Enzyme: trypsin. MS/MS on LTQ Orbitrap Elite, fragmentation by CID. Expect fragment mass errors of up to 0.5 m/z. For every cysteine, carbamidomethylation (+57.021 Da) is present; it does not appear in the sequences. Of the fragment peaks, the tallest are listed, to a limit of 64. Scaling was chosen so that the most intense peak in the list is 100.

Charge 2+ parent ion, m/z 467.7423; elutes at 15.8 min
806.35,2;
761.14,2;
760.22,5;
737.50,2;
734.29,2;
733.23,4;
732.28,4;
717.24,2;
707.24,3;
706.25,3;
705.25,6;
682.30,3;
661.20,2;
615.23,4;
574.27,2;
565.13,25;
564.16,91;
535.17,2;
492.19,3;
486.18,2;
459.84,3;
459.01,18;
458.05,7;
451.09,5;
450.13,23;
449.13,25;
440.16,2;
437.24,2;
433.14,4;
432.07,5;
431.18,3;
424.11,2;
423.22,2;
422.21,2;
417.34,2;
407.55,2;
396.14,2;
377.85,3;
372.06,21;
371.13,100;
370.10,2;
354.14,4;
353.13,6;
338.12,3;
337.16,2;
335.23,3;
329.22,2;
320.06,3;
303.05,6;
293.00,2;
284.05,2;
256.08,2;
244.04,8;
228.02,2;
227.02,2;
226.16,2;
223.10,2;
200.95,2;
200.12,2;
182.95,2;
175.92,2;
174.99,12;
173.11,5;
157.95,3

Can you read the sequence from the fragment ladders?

Precursor: m/z 467.7423; charge: 2+; neutral mass: 933.470 Da.

Here is the y series, read from the C-terminus and starting from water plus a proton (19.018):
y1 174.99: +155.97 = R
y3 371.13: +196.14 = a gap (could be P + V, in either order)
y4 486.18: +115.05 = D
y5 615.23: +129.05 = E
Gap from the last y ion to MH+: 319.25 = a gap (could be R + Y, in either order)

b series | from N-terminus | start H+ (1.007):
b2 320.06: +319.05 = a gap (could be R + Y, in either order)
b3 449.13: +129.07 = E
b4 564.16: +115.03 = D
b5 661.20: +97.04 = P
b6 760.22: +99.02 = V
The last b ion falls 156.25 short of MH+ minus water, which corresponds to R

From these steps alone: [gap 319.05]EDPVR.

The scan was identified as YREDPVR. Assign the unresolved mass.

- YR: calculated 319.164, observed 319.05
Its calculated mass is 933.467 Da, and the precursor gives 933.470.

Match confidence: 0.99
Peak assignments: y1 at 174.99, y3 at 371.13, y4 at 486.18, y5 at 615.23, b2 at 320.06, b3 at 449.13, b4 at 564.16, b5 at 661.20, b6 at 760.22, y1-NH3 at 157.95, y3-H2O at 353.13, b2-NH3 at 303.05, b3-H2O at 431.18, b3-NH3 at 432.07, a6 at 732.28, y3 isotope at 372.06, b4 isotope at 565.13, b6 isotope at 761.14